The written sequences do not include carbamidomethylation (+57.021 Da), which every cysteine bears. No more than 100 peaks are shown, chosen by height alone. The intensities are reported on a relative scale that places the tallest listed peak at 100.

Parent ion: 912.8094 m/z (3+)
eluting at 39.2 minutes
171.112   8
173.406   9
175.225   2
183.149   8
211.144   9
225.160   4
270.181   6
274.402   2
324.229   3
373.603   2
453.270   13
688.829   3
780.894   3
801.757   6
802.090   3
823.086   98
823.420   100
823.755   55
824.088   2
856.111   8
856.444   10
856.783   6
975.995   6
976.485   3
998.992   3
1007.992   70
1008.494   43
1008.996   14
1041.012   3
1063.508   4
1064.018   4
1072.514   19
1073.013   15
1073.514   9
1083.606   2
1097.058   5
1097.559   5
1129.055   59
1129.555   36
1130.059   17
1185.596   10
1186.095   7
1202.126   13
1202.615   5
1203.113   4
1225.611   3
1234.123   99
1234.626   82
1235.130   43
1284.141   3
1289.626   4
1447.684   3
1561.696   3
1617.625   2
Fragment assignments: 1289.626: y(11) | 688.829: y(12)^2 +S | 1447.684: y(13) +A | 780.894: y(14)^2 +I | 1007.992: y(18)^2 | 1072.514: y(19)^2 +E | 1129.055: y(20)^2 +L | 1185.596: y(21)^2 +I | 1234.123: y(22)^2 +P | 823.086: y(22)^3 | 856.111: y(23)^3 +V | 171.112: b(2) +GL | 270.181: b(3) +V | 975.995: y(18)-CH4SO^2 | 998.992: y(18)-H2O^2 | 1063.508: y(19)-H2O^2 | 1097.058: y(20)-CH4SO^2 | 1202.126: y(22)-CH4SO^2 | 1225.611: y(22)-NH3^2 | 183.149: int PI-CO | 211.144: int PI | 324.229: int PIL | 453.270: int PILE | 823.420: y(22)^3 M+1 | 823.755: y(22)^3 M+2 | 824.088: y(22)^3 M+3 | 856.444: y(23)^3 M+1 | 856.783: y(23)^3 M+2 | 1008.494: y(18)^2 M+1 | 1008.996: y(18)^2 M+2 | 1064.018: y(19)-H2O^2 M+1 | 1073.013: y(19)^2 M+1 | 1073.514: y(19)^2 M+2 | 1097.559: y(20)-CH4SO^2 M+1 | 1129.555: y(20)^2 M+1 | 1130.059: y(20)^2 M+2 | 1186.095: y(21)^2 M+1 | 1234.626: y(22)^2 M+1 | 1235.130: y(22)^2 M+2
Best match: GLVPILEPEIDIASPDKQAAEDM[+15.9949]LR
Match confidence: probable
Close rivals: n/a
Mods: oxidation on M23
Mass error: +0.4 ppm
Explained intensity: 94%
Backbone bonds with an ion: 10 of 24
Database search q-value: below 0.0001
Protein match: fructose-bisphosphate aldolase (fda1, A0A0D8FXD3)
Species: Ferrimicrobium acidiphilum
Order taken from the database: G1-L2, P8-D11, P15-R25

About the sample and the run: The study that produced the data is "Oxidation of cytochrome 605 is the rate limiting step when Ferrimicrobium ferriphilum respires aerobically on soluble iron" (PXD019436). Taxonomy: Ferrimicrobium acidiphilum DSM 19497. Recorded for this sample: strain: DSM 19497; material: cells. Proteolysis was carried out with trypsin. How were the spectra acquired? On Orbitrap Fusion, using HCD.